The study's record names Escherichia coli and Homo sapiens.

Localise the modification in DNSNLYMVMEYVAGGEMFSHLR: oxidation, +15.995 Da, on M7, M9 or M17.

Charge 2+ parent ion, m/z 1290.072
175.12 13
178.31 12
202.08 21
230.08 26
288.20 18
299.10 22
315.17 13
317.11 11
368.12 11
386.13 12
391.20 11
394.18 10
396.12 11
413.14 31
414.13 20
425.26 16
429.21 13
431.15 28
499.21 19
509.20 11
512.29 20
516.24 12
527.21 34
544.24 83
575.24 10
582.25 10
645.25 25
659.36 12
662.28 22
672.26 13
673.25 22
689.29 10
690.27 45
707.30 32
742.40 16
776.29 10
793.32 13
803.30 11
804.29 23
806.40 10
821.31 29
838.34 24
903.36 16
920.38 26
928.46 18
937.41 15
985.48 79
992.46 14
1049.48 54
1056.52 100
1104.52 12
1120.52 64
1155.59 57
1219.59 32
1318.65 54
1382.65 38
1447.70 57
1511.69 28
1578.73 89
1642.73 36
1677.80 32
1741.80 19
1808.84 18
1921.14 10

Supporting ion data: y9 at 1049.48, y10 at 1120.52 and y12 at 1382.65. Fit: M17, not M9. The ion evidence from y9 at 1049.48, y10 at 1120.52 and y12 at 1382.65 matches a modified M17 and not a modification on M7. The modification is assigned to M17: DNSNLYMVMEYVAGGEM[Oxidation]FSHLR.

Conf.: confident
Assigned peaks: [(1056.52, "y10-64"), (1578.73, "y14-64"), (544.24, "b5"), (985.48, "y9-64"), (1120.52, "y10"), (1447.70, "y13-64"), (1155.59, "y11-64"), (1049.48, "y9"), (1318.65, "y12-64"), (690.27, "b6-17"), (1382.65, "y12"), (1642.73, "y14"), (527.21, "b5-17"), (1677.80, "y15-64"), (707.30, "b6"), (1219.59, "y11"), (413.14, "b4-18"), (821.31, "b7-17"), (1511.69, "y13"), (431.15, "b4"), (230.08, "b2"), (920.38, "b8-17"), (838.34, "b7"), (299.10, "b3-18"), (202.08, "a2"), (414.13, "b4-17"), (512.29, "y4"), (1741.80, "y15"), (288.20, "y2"), (928.46, "y8-64"), (1808.84, "y16-64"), (425.26, "y3"), (742.40, "y6-64"), (937.41, "b8"), (992.46, "y8"), (315.17, "SNL internal"), (175.12, "y1"), (429.21, "NSNL internal"), (659.36, "y5"), (516.24, "a5"), (391.20, "NLY internal"), (317.11, "b3"), (689.29, "b6-18"), (806.40, "y6"), (394.18, "YMV internal")]